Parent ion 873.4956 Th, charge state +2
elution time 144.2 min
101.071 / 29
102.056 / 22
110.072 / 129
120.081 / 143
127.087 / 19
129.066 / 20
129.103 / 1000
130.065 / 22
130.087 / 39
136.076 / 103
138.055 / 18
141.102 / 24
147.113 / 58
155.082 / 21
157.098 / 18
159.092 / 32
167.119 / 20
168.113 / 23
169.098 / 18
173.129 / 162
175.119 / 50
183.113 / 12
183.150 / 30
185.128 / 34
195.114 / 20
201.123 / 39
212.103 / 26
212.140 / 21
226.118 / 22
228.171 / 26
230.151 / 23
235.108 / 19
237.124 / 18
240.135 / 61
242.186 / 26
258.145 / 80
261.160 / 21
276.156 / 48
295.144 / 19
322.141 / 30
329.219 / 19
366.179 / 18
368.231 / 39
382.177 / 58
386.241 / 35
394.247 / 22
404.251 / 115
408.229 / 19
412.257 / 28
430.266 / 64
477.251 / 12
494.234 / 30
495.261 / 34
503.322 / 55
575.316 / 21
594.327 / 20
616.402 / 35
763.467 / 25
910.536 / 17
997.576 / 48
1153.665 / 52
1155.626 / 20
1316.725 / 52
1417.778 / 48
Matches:
1. SLKTYGVSFFLVKEK | 0.99
Modified residues: none
Calculated monoisotopic mass: 1744.9764 Da
Matched intensity: 72%
Cleavages seen: 12 of 14
Protein's organism: Homo sapiens
Order not fixed by the main ion series: S1-L2, G6-V7
Fragment annotation: 102.056 -> imm. E | 120.081 -> imm. F | 129.103 -> y1-18 | 130.087 -> y1-17 | 136.076 -> imm. Y | 147.113 -> y1 | 173.129 -> a2 | 183.113 -> b2-18 | 201.123 -> b2 | 258.145 -> y2-18 | 276.156 -> y2 | 322.141 -> int TYG | 329.219 -> b3 | 382.177 -> int SFF | 386.241 -> y3-18 | 404.251 -> y3 | 408.229 -> int FFL | 412.257 -> b4-18 | 430.266 -> b4 | 495.261 -> int SFFL | 503.322 -> y4 | 575.316 -> b5-18 | 616.402 -> y5 | 763.467 -> y6 | 910.536 -> y7 | 997.576 -> y8 | 1153.665 -> y10 | 1316.725 -> y11 | 1417.778 -> y12

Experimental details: In terms of species, the sample is from Homo sapiens. Proteins were proteolysed with trypsin. Fragmentation = HCD.